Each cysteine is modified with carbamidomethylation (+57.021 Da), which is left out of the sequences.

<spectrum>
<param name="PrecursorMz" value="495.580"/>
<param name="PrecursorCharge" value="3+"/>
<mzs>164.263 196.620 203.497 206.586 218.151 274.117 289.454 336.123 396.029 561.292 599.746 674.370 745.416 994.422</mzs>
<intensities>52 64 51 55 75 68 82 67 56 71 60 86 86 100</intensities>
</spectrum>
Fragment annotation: y2 +AK = 218.151, y5 +DDI = 561.292, y6 +I = 674.370, y7 +A = 745.416, b3 +GDY = 336.123
Interpretation: GDYFASVAIDDIAK, fairly high, 90%
Mods: none | Chemical formula: C67H101N15O23 | Explained intensity: 40% | Bonds covered: 5 of 13 | From protein: Ribosome biogenesis protein BOP1 homolog (Y48B6A.1, Q9U2A9) | Organism: Caenorhabditis elegans | Precursor neutral mass: 1483.718 Da

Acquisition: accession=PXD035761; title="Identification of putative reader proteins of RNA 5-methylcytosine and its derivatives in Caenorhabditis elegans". Taxonomy: Caenorhabditis elegans. Sample details: material: whole worm lysate, RNA bait pulldown; time: gravid adult; medium: NGM plates with E. coli HB101. Digestion of the proteins employed trypsin. What were the spectra measured on? Q Exactive. Fragments with a clear isotope pattern were recalculated as singly charged ions.